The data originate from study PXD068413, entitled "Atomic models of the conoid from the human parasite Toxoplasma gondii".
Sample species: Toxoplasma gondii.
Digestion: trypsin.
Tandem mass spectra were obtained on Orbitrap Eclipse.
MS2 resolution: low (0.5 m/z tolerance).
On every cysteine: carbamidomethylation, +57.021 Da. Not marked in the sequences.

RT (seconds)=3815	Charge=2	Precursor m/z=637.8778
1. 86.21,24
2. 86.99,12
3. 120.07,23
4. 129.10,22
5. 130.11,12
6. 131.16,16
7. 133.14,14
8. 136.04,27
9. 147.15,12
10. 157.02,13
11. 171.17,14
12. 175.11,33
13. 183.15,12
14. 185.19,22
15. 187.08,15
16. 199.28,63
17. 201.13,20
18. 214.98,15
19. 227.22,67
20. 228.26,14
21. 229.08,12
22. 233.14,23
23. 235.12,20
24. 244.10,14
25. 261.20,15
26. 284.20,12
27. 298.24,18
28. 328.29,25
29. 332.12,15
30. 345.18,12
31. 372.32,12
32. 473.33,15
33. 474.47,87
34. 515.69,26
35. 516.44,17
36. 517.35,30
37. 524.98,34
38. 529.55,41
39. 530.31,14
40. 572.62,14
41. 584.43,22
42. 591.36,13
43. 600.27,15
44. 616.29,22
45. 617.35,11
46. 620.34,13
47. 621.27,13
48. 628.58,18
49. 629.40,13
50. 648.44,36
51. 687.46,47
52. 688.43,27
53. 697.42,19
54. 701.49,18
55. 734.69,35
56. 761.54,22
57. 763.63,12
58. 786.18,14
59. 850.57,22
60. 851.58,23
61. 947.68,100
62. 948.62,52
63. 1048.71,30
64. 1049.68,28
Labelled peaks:
- imm Y, 136.04
- y1, 175.11
- a2, 199.28
- b2, 227.22
- b3, 328.29
- y8²⁺, 474.47
- y4, 517.35
- y9²⁺, 524.98
- y5, 616.29
- y5 M+1, 617.35
- y6, 687.46
- y6 M+1, 688.43
- y7, 850.57
- y8, 947.68
- y8 M+1, 948.62
- y9, 1048.71
Match: LLTPYAVTIQR 99%
Chemical formula: C59H99N15O16; Calculated monoisotopic mass: 1273.7394 Da; Intensity explained: 44%; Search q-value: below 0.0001; Protein: Myosin H (TGME49_243250, A0A125YQD4); Species: Toxoplasma gondii; Neutral mass: 1273.741 Da